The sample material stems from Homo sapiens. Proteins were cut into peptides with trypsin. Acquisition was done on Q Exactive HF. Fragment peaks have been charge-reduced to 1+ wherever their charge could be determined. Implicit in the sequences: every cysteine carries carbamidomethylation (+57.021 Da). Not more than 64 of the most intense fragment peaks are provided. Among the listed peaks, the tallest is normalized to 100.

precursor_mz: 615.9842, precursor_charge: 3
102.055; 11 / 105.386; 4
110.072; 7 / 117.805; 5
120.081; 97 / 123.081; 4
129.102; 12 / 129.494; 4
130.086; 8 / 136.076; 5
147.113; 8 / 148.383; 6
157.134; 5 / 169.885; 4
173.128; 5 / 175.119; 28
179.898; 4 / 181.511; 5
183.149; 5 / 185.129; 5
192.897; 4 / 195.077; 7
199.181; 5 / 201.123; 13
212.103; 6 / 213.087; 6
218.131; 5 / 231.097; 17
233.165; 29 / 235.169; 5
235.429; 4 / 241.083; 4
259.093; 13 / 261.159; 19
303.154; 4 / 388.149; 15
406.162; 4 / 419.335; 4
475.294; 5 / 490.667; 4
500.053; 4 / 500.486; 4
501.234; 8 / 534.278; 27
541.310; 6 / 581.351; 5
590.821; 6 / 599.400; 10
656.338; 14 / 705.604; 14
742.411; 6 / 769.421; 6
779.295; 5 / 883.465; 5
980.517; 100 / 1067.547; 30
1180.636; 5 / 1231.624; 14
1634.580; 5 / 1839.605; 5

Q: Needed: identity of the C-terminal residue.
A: Lysine, K.

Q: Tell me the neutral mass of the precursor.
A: From (m/z − 1.00728) × 3 we get 1844.931 Da.

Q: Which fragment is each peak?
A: 980.517 y9; 120.081 immonium F; 1067.547 y10; 233.165 internal-FL-CO; 534.278 y10++; 261.159 internal-FL; 231.097 a2; 388.149 b3-H2O; 656.338 y6; 201.123 internal-LS; 259.093 b2; 129.102 y1-H2O; 102.055 a1; 130.086 y1-NH3; 501.234 b4-H2O; 147.113 y1; 110.072 immonium H; 590.821 y11++; 212.103 internal-PN; 541.310 y5; 769.421 y7; 883.465 y8; 1180.636 y11; 173.128 internal-LS-CO; 241.083 b2-H2O; 406.162 b3

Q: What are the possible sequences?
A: EEFLFLSPNLDSHGLK (99%)

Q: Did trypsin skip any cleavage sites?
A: Count: 0.